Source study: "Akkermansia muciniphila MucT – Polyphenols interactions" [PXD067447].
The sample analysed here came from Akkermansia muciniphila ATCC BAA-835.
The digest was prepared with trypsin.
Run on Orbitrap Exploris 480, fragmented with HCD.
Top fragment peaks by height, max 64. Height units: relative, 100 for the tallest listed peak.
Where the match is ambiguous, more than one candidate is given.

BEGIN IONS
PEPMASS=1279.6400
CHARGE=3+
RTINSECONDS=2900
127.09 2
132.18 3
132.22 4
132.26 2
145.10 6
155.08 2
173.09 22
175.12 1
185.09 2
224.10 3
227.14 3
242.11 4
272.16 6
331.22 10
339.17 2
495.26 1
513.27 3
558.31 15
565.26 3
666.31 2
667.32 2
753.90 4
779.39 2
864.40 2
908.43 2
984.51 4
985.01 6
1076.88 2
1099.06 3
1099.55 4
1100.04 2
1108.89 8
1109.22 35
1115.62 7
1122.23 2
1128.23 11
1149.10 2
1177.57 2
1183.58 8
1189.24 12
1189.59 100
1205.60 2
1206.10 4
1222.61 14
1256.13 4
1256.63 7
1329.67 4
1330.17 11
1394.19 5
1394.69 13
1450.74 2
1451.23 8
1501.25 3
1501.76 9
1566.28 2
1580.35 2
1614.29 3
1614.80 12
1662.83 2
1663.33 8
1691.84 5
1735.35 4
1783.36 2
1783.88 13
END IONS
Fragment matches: {"y1": 175.12, "y2": 331.22, "y10": 1115.62, "y10++": 558.31, "y13++": 753.90, "y17++": 984.51, "y21++": 1205.60, "y22++": 1256.13, "y26++": 1501.25, "y28++": 1614.29, "y29++": 1662.83, "y32++": 1783.36, "b2": 173.09, "b3": 272.16, "b6": 513.27, "b2-H2O": 155.08, "b6-H2O": 495.26, "a2": 145.10, "int PSG-H2O": 224.10, "int PSG": 242.11, "int PSGP": 339.17, "int PSGPPE": 565.26, "y17++ iso1": 985.01, "y21++ iso1": 1206.10, "y22++ iso1": 1256.63, "y26++ iso1": 1501.76}
Best match: TAVPSGPPETLEFTNVNDYAQVYLDGELVGTLDRR
Confidence: 0.90
Calculated mass: 3835.8905 Da | Mass error: +2.0 ppm | Explained intensity: 29% | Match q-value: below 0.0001 | Protein: Beta-galactosidase (Amuc_0771, B2UQ71) | Position in protein: 433-467 | Taxon: Akkermansia muciniphila | Precursor neutral mass: 3835.898 Da | Order not fixed by the main ion series: T1-A2, P4-G6, P8-E9, T10-F13, N15-D18, Y19-V22, Y23-D25, G26-D33